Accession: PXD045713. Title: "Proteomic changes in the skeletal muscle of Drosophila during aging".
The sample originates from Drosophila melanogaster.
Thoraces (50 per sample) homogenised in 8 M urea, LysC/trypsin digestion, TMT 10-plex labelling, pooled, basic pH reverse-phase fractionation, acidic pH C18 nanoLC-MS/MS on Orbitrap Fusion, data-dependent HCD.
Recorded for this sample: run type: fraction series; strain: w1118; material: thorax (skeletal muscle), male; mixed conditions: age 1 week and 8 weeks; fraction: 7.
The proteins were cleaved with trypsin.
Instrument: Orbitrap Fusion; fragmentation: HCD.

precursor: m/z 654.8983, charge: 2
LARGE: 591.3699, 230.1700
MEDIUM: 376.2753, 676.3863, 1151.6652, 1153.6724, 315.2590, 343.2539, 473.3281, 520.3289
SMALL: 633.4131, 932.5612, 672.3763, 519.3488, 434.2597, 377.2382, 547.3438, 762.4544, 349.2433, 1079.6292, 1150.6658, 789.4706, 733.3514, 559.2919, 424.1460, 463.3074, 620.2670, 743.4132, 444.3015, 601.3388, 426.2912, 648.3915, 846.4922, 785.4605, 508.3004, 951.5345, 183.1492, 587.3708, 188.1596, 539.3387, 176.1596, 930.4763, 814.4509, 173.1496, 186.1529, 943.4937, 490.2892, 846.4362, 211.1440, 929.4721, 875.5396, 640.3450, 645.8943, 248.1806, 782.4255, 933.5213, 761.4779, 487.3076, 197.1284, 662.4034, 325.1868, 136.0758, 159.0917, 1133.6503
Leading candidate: [TMT6plex]-FGLELGSK[TMT6plex]
Match probability: 0.99
Competing matches: none
Chemical formula: C55[13C]8H103N11[15N]2O16
Calculated monoisotopic mass: 1307.7855 Da
Intensity explained: 41%
Peak identities: 376.28 y1 | 463.31 y2 | 520.33 y3 | 633.41 y4 | 762.45 y5 | 875.54 y6 | 932.56 y7 | 377.24 b1 | 434.26 b2 | 547.34 b3 | 676.39 b4 | 789.47 b5 | 846.49 b6 | 933.52 b7 | 349.24 a1 | 519.35 a3 | 648.39 a4 | 761.48 a5 | 645.89 precursor-H2O++ | 230.17 whole tag